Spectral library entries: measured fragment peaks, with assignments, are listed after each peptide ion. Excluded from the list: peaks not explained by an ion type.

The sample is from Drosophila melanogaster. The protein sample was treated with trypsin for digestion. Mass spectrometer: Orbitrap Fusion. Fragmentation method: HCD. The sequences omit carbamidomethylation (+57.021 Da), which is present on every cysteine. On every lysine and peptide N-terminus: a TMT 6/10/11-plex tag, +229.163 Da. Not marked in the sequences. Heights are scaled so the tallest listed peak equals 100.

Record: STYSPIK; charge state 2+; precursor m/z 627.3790
230.170	100 [tag ion],
376.275	57 [y1],
586.412	48 [y3],
668.344	39 [b4],
418.249	30 [b2],
317.201	25 [b1],
581.313	24 [b3],
673.442	24 [y4],
289.207	16 [a1],
836.507	14 [y5],
640.349	14 [a4],
553.318	12 [a3],
878.480	12 [b6],
390.255	10 [a2],
489.359	9 [y2],
937.552	8 [y6],
850.486	6 [a6],
650.333	6 [b4-H2O],
618.371	5 [precursor-H2O^2],
765.397	4 [b5],
563.302	4 [b3-H2O],
136.075	4 [imm. Y],
265.117	3 [int TY],
237.122	3 [int TY-CO]
Certainty: very high

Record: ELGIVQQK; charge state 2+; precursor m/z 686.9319
230.170	100 [tag ion],
376.275	59 [y1],
884.539	29 [y6-NH3],
529.317	13 [b3],
997.625	13 [y7-NH3],
359.212	10 [b1],
642.402	10 [b4],
731.462	7 [y4],
632.393	6 [y3],
741.472	6 [b5],
331.216	5 [a1],
504.334	5 [y2],
901.569	5 [y6],
1014.655	5 [y7],
614.410	4 [a4],
486.325	4 [y2-H2O],
472.298	4 [b2],
869.532	4 [b6]
Certainty: very high

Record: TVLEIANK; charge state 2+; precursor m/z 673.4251
230.170	100 [tag ion],
331.217	38 [b1],
430.285	36 [b2],
561.356	33 [y3],
376.275	23 [y1],
490.318	21 [y2],
543.370	20 [b3],
916.565	17 [y6],
785.497	15 [b5],
303.222	15 [a1],
803.480	15 [y5],
856.541	10 [b6],
402.291	9 [a2],
1015.633	8 [y7],
970.578	7 [b7],
664.914	5 [precursor-NH3^2],
515.374	4 [a3],
757.501	4 [a5],
243.134	4 [int LE],
215.139	3 [int LE-CO],
412.274	3 [b2-H2O],
186.087	3 [int AN],
664.420	3 [precursor-H2O^2]
Certainty: very high

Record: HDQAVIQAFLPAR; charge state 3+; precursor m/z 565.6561
230.170	100 [tag ion],
305.660	70 [b3^2],
681.350	48 [b4],
341.179	42 [b4^2],
802.456	29 [y7],
674.397	27 [y6],
326.182	23 [y3-NH3],
780.419	22 [b5],
610.315	20 [b3],
482.256	19 [b2],
603.361	19 [y5],
343.208	17 [y3],
915.541	16 [y8],
175.119	15 [y1],
110.071	14 [imm. H],
242.150	10 [int IQ],
367.229	10 [b1],
785.429	8 [y7-NH3],
120.081	8 [imm. F],
893.506	8 [b6],
169.097	7 [int PA],
653.357	7 [a4],
219.112	7 [int AF],
456.290	7 [y4],
752.423	7 [a5],
582.317	6 [a3],
347.172	6 [int QAF],
390.715	6 [b5^2],
241.632	6 [b2^2]
Certainty: very high

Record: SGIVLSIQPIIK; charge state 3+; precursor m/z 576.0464
699.499	100 [y4],
586.374	81 [b4],
376.276	78 [y1],
489.361	75 [y2],
768.481	62 [b6-H2O],
230.170	56 [tag ion],
487.308	54 [b3],
786.491	46 [b6],
810.533	28 [y5-NH3],
699.454	27 [b5]
Certainty: very high

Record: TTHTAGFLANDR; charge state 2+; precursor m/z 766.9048
175.119	100 [y1],
230.170	80 [tag ion],
399.719	72 [b6^2],
964.483	48 [y9],
863.435	37 [y8],
331.217	31 [b1],
432.265	30 [b2],
1101.540	27 [y10],
757.898	26 [precursor-H2O^2],
1202.589	26 [y11],
569.324	26 [b3],
110.071	25 [imm. H],
303.222	23 [a1],
473.253	22 [b7^2],
239.114	21 [int TH],
792.401	18 [y7],
798.431	17 [b6],
670.371	17 [b4],
541.329	15 [a3],
917.503	14 [a7],
158.092	13 [y1-NH3],
741.410	13 [b5],
1058.581	13 [b8],
387.161	12 [y3-NH3],
945.500	12 [b7],
1358.680	12 [b11],
112.087	12 [imm. R-NH3],
475.226	11 [y4],
588.308	10 [y5],
120.081	9 [imm. F],
414.255	8 [b2-H2O],
946.473	7 [y9-H2O],
404.188	7 [y3],
458.199	7 [y4-NH3],
273.119	7 [y2-NH3],
404.271	7 [a2],
290.145	6 [y2],
464.247	6 [b7-H2O^2],
642.376	6 [a4]
Certainty: very high